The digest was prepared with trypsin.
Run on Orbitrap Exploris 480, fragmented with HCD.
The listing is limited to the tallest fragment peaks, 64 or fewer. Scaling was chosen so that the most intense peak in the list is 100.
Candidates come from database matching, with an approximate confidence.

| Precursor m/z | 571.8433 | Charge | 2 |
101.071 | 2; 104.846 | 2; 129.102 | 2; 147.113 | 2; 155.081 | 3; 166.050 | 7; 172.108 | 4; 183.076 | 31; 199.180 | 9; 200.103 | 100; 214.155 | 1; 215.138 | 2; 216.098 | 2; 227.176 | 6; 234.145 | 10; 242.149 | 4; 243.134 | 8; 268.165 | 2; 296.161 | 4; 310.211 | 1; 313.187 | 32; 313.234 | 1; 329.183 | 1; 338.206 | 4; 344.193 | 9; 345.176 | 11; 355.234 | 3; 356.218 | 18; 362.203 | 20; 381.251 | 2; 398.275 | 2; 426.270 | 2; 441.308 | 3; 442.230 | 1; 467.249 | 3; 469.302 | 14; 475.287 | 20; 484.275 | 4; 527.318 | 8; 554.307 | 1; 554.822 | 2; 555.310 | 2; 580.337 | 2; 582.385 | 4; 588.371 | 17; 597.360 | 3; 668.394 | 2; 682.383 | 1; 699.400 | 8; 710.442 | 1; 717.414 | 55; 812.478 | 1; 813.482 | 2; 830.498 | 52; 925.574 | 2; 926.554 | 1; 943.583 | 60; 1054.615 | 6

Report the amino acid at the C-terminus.
K, that is, lysine.

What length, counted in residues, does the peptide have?
Length: 10 residues.

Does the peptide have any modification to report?
None to report.

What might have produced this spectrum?
AQLIELIQSK
P(correct): 0.99

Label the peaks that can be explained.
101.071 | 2 Q immonium; 104.846 | 2 n/a; 129.102 | 2 y1-H2O+; 147.113 | 2 y1+; 155.081 | 3 n/a; 166.050 | 7 n/a; 172.108 | 4 a2+; 183.076 | 31 b2-NH3+; 199.180 | 9 int LI-CO; 200.103 | 100 b2+; 214.155 | 1 int QL-CO; 215.138 | 2 int IE-CO; 216.098 | 2 int QS; 227.176 | 6 int LI; 234.145 | 10 y2+; 242.149 | 4 int QL; 243.134 | 8 int IE; 268.165 | 2 n/a; 296.161 | 4 b3-NH3+; 310.211 | 1 n/a; 313.187 | 32 b3+; 313.234 | 1 n/a; 329.183 | 1 int IQS; 338.206 | 4 int LIE-H2O; 344.193 | 9 y3-H2O+; 345.176 | 11 y3-NH3+; 355.234 | 3 int QLI; 356.218 | 18 int LIE; 362.203 | 20 y3+; 381.251 | 2 n/a; 398.275 | 2 a4+; 426.270 | 2 b4+; 441.308 | 3 n/a; 442.230 | 1 n/a; 467.249 | 3 n/a; 469.302 | 14 int LIEL; 475.287 | 20 y4+; 484.275 | 4 int QLIE; 527.318 | 8 y9-H2O++; 554.307 | 1 n/a; 554.822 | 2 n/a; 555.310 | 2 b5+; 580.337 | 2 n/a; 582.385 | 4 n/a; 588.371 | 17 y5+; 597.360 | 3 n/a; 668.394 | 2 b6+; 682.383 | 1 n/a; 699.400 | 8 y6-H2O+; 710.442 | 1 n/a; 717.414 | 55 y6+; 812.478 | 1 n/a; 813.482 | 2 n/a; 830.498 | 52 y7+; 925.574 | 2 y8-H2O+; 926.554 | 1 y8-NH3+; 943.583 | 60 y8+; 1054.615 | 6 y9-NH3+